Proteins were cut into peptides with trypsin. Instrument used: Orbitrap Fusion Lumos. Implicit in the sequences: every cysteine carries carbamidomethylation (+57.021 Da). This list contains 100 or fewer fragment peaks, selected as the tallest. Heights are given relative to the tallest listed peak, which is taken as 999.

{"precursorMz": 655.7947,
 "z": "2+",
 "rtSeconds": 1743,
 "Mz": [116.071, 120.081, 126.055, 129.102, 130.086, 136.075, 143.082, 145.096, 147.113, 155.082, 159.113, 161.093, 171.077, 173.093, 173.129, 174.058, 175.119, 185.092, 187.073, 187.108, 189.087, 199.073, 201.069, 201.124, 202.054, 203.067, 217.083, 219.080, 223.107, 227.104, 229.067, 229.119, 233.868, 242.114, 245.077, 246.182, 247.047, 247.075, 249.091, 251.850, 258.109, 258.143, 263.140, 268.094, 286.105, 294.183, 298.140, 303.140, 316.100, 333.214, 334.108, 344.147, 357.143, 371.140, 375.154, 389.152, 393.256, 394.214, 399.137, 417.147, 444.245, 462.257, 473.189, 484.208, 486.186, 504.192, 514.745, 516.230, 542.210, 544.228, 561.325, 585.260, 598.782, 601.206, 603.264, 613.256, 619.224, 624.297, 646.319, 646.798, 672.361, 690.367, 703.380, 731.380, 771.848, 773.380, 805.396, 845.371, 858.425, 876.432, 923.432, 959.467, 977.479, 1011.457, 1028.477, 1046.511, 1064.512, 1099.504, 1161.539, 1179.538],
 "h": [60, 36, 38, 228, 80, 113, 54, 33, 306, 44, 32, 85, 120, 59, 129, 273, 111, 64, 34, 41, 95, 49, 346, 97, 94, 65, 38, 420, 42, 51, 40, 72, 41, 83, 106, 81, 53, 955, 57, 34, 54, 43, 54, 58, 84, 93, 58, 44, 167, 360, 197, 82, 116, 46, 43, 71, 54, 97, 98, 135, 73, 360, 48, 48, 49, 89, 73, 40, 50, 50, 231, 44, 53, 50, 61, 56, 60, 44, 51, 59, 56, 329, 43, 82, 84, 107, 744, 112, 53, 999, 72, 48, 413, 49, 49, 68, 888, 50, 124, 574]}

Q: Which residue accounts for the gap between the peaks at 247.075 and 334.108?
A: Subtraction gives 87.033, which matches the residue mass of serine (S) (87.032).

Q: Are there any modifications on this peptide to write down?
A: Yes. To report: deamidation on N6.

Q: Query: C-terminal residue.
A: It is lysine (K).

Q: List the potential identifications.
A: MDSTAN(+0.98)EVESVK - 0.99

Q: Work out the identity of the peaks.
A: {"y8": 876.432, "b2": 247.075, "y10": 1064.512, "y7": 805.396, "y11": 1179.538, "a2": 219.080, "y9": 977.479, "y4": 462.257, "y3": 333.214, "y6": 690.367, "y1": 147.113, "y5": 561.325, "y1-H2O": 129.102, "b3": 334.108, "b3-H2O": 316.100, "b4-H2O": 417.147, "y11-H2O": 1161.539, "int(ST-H2O)": 171.077, "int(N(+0.98)E)": 245.077, "int(EV-CO)": 201.124, "int(ST)": 189.087, "int(ST-CO)": 161.093, "int(N(+0.98)EV)": 344.147, "y2": 246.182, "y1-NH3": 130.086, "y4-H2O": 444.245, "int(EV)": 229.119, "y10-H2O": 1046.511, "int(DS)": 203.067, "int(TA)": 173.093, "y6-H2O": 672.361, "y8-H2O": 858.425, "int(ES-H2O)": 199.073, "int(N(+0.98)EVE)": 473.189, "y9-H2O": 959.467, "int(TA-H2O)": 155.082, "int(DSTA)": 375.154, "int(SV)": 187.108, "b2-H2O": 229.067, "int(ES)": 217.083, "int(AN(+0.98))": 187.073, "int(TA-CO)": 145.096, "int(SV-CO)": 159.113}

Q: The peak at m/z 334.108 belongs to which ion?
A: The annotation at m/z 334.108 is b3, which stands for the first 3 residues (MDS), charge 1+.

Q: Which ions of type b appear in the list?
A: b2 and b3.

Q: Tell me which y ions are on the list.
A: y1, y2, y3, y4, y5, y6, y7, y8, y9, y10 and y11.